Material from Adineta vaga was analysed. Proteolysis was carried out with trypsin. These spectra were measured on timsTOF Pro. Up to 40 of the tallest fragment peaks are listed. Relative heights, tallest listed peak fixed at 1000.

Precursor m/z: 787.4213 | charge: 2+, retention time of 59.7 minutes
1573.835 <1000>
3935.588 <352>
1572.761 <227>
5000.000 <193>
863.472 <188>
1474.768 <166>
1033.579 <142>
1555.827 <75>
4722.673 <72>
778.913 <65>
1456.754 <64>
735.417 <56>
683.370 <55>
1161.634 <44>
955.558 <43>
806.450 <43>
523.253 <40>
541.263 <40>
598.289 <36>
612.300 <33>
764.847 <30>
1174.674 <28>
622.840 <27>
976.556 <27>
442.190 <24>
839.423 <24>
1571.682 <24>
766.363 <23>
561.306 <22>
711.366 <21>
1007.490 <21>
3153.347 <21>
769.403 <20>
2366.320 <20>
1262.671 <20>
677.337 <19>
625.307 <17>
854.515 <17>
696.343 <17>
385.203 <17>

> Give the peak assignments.
int PDTQ 442.19; b5-H2O 523.25; b5 541.26; b6 598.29; int PDTQGI 612.30; y12-H2O++ 622.84; a7 683.37; b7 711.37; y6 735.42; prec-NH3++ 778.91; y7 806.45; b9 839.42; y8 863.47; y9 976.56; y10 1033.58; y11 1161.63; y12 1262.67; y14-H2O 1456.75; y14 1474.77; prec 1573.84

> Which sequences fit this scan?
VPDTQGIGAFTALQR
Estimated confidence: secure, 99%

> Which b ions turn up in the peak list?
b5, b6, b7 and b9.

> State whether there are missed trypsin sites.
No.

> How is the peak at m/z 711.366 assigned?
The ion b7 gives the peak at m/z 711.366; it corresponds to the first 7 residues (VPDTQGI), charge 1+.

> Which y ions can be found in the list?
y6, y7, y8, y9, y10, y11, y12 and y14.